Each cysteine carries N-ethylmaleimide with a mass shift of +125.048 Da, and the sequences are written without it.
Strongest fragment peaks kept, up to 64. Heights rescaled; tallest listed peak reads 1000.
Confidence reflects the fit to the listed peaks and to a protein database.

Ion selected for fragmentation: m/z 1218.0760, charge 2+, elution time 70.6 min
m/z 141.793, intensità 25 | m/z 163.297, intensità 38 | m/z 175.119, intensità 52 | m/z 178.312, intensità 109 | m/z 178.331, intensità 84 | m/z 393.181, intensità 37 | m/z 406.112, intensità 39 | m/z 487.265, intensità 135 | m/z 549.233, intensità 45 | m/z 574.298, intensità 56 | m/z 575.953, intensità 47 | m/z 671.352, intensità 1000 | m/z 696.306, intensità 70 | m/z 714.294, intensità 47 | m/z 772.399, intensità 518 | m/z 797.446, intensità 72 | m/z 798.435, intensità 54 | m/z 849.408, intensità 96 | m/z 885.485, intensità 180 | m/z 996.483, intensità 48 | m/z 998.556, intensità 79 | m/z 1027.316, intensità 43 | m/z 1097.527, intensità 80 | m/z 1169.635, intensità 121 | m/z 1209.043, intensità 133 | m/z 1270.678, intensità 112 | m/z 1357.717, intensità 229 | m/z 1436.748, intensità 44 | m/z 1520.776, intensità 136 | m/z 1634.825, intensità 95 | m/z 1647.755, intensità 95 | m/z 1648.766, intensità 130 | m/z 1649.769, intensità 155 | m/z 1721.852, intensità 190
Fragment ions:
175.119,y1 +R
487.265,y4 +PSQ
574.298,y5 +S
671.352,y6 +P
772.399,y7 +T
885.485,y8 +L
1169.635,y11 +GNL
1270.678,y12 +T
1357.717,y13 +S
1520.776,y14 +Y
1634.825,y15 +N
1721.852,y16 +S
549.233,b6-H2O
696.306,b7-H2O
393.181,int(SFGT)
Top hit: SSSFGTFSNYSTGNLLTPSPSQR
Reliability: 0.99
Mods: none
Precursor mass error: -1.1 ppm
Cleavages seen: 12 of 22
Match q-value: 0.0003
Neutral mass: 2434.137 Da

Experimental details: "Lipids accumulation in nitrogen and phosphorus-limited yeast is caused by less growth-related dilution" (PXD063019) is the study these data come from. Organisms in this study: Yarrowia lipolytica and Rhodotorula toruloides. The sample: strain: IFO0880; material: cells; method: label-free data-dependent acquisition, Orbitrap Fusion Lumos. The digestion used trypsin. Peptides were fragmented with HCD.